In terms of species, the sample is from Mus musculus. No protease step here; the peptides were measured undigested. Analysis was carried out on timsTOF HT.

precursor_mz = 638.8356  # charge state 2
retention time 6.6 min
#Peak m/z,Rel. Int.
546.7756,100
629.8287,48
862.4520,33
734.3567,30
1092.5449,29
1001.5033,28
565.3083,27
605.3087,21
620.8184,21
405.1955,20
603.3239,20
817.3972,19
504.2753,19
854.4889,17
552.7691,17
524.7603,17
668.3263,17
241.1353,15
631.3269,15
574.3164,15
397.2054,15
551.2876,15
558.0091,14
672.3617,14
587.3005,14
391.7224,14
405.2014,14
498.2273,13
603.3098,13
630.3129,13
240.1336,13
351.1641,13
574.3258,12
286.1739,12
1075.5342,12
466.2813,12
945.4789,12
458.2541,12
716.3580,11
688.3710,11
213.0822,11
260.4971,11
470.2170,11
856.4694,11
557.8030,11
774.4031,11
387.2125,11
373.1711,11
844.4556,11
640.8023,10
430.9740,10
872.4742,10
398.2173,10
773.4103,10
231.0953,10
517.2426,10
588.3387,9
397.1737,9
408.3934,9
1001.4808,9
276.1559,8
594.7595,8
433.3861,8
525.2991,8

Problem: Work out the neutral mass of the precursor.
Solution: The value is 1275.657 Da, the product of (m/z − 1.00728) and 2.

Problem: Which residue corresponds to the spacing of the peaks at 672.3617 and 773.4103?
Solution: The spacing comes out at 101.0486. That corresponds to threonine (T), residue mass 101.0477.

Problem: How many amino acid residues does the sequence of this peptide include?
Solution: The peptide has 11 residues.

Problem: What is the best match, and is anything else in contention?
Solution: AITEKETVEKE
ID confidence: confident, 99%
Next best: none

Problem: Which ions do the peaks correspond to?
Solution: y(2) 276.1559, y(3) 405.1955, y(4) 504.2753, y(5) 605.3087, y(6) 734.3567, y(7) 862.4520, y(9) 1092.5449, y(9)++ 546.7756, y(10)++ 603.3098, b(3) 286.1739, b(6) 672.3617, b(7) 773.4103, b(7)++ 387.2125, b(8) 872.4742, b(9) 1001.5033, b(10)++ 565.3083, y(5)-H2O 587.3005, y(6)-H2O 716.3580, y(7)-H2O 844.4556, y(9)-NH3 1075.5342, b(4)-H2O 397.2054, b(5)-H2O 525.2991, precursor-H2O++ 629.8287, precursor-NH3++ 630.3129